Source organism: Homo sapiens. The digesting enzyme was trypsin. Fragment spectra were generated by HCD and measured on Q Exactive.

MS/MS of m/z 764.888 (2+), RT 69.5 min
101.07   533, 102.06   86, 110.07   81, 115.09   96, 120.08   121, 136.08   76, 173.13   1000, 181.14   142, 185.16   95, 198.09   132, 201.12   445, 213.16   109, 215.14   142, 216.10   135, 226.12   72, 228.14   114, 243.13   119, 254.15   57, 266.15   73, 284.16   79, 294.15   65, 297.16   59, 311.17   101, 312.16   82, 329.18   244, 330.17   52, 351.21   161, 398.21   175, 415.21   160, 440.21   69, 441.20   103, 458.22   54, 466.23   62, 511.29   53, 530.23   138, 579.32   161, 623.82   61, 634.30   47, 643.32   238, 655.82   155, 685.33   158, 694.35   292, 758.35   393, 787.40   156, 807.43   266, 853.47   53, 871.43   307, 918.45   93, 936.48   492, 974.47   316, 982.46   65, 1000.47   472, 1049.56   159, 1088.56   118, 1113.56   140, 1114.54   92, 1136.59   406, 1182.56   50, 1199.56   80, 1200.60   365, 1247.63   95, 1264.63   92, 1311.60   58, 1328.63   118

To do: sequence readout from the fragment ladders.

Neutral mass 1527.761 Da (precursor m/z 764.888, 2+).

y series, C-terminal residue first, counted from water plus a proton (19.018):
y1 181.14: +162.12 = R(+6.02)
y3 415.21: +234.07 = possibly M(+15.99) + S (order not shown)
y4 530.23: +115.02 = D
y5 643.32: +113.09 = L/I
y6 758.35: +115.03 = D
y7 871.43: +113.08 = L/I
y8 1000.47: +129.04 = E
y9 1113.56: +113.09 = L/I
y10 1200.60: +87.04 = S
Spacing between the final y ion and MH+: 328.17 = a gap, not read here

Here is the b series, read from the N-terminus and starting from a proton (1.007):
b2 201.12: +200.11 = possibly L/I + S, or T + V (order not shown)
b3 329.18: +128.06 = Q

Partial sequence: [200.11 Da]QSLELDLD[234.07 Da]R[+6.0201]. Leu and Ile weigh the same, so both are written L.

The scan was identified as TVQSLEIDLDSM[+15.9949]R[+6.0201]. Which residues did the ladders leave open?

The gap of 200.11 is TV, calculated 200.116.
The gap of 234.07 is SM[+15.9949], calculated 234.067.
Whole peptide: calculated 1527.755 Da, measured 1527.761.

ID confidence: almost certain
Assigned peaks:
m/z 181.14: y1+
m/z 415.21: y3+
m/z 530.23: y4+
m/z 643.32: y5+
m/z 758.35: y6+
m/z 871.43: y7+
m/z 1000.47: y8+
m/z 1113.56: y9+
m/z 1200.60: y10+
m/z 1328.63: y11+
m/z 201.12: b2+
m/z 329.18: b3+
m/z 351.21: y3-CH4SO+
m/z 466.23: y4-CH4SO+
m/z 579.32: y5-CH4SO+
m/z 694.35: y6-CH4SO+
m/z 807.43: y7-CH4SO+
m/z 936.48: y8-CH4SO+
m/z 982.46: y8-H2O+
m/z 1049.56: y9-CH4SO+
m/z 1136.59: y10-CH4SO+
m/z 1182.56: y10-H2O+
m/z 1311.60: y11-NH3+
m/z 655.82: y11-H2O++
m/z 311.17: b3-H2O+
m/z 312.16: b3-NH3+
m/z 398.21: b4-H2O+
m/z 511.29: b5-H2O+
m/z 173.13: a2+
m/z 198.09: internal QS-H2O
m/z 215.14: internal LE-CO
m/z 216.10: internal QS
m/z 228.14: internal VQ
m/z 243.13: internal LE
m/z 330.17: internal SLE
m/z 458.22: internal QSLE
m/z 101.07: imm(Q)
m/z 102.06: imm(E)